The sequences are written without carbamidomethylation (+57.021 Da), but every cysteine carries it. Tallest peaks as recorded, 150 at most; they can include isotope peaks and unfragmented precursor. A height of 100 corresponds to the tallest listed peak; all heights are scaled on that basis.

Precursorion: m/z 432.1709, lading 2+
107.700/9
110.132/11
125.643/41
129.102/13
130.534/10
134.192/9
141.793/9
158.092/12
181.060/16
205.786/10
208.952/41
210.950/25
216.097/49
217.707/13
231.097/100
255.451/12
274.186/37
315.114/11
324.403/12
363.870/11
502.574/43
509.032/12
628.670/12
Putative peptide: SQQSSDPD, about even
Neutral mass: 862.327 Da
Explained peaks:
231.10 → y2
216.10 → b2

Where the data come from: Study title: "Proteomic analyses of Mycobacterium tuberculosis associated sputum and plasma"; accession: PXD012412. Species in the dataset: Mycobacterium tuberculosis and Homo sapiens. Conditions of this sample: extract: FASP tryptic digest. Protein digestion was performed with trypsin. Spectra were recorded on Q Exactive using HCD fragmentation.